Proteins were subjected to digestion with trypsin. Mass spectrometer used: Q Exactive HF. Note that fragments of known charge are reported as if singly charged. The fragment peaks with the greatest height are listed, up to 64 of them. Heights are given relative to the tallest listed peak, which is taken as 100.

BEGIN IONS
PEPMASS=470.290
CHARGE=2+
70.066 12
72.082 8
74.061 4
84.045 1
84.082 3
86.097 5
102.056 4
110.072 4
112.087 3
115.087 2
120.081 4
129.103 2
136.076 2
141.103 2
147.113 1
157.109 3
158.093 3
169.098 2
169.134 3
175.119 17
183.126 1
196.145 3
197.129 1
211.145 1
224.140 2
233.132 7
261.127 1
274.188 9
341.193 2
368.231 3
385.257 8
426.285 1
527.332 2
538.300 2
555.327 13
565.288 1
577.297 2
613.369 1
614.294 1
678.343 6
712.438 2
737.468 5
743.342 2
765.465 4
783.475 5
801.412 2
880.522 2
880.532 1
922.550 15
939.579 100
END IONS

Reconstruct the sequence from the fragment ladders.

The precursor, m/z 470.290 with charge state 2+, has neutral mass 938.565 Da.

Take water plus a proton (19.018) as the start and read the y series from the C-terminus:
y1 175.119: +156.101 = R
y3 385.257: +210.138 = perhaps L/I + P (order unknown)
y5 613.369: +228.112 = perhaps D + L/I, or E + V, or M + P (order unknown)
y6 712.438: +99.069 = V
y7 783.475: +71.037 = A
Last y -> MH+ (whole peptide): 156.10 = R

b ladder, read from the N-terminal end, beginning with a proton (1.007):
b(n) 426.285: +425.278 = residues left unassigned
b(n) 555.327: +129.042 = E
b(n) 765.465: +210.138 = perhaps L/I + P (order unknown)
The gap from the last b ion to the whole peptide (MH+, less water) is 156.10, which corresponds to R

From b 426.285, y 613.369 and the neutral mass: 99.07 = V

So far the sequence reads RAVVE{210.138}R, with masses in place of the unread parts.

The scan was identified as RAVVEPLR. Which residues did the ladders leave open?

210.138 Da is PL, whose residues add up to 210.137.
The whole peptide comes to 938.566 Da, against 938.565 measured.

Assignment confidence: very high, 99%
Ions assigned:
imm. P	70.066
imm. V	72.082
imm. E-H2O	84.045
imm. L/I	86.097
imm. E	102.056
imm. R-NH3	112.087
y(1)-H2O	157.109
y(1)-NH3	158.093
y(1)	175.119
y(3)-NH3	368.231
y(3)	385.257
b(4)	426.285
a(5)	527.332
b(5)-NH3	538.300
b(5)	555.327
y(5)	613.369
y(6)	712.438
a(7)	737.468
b(7)	765.465
y(7)	783.475
precursor	939.579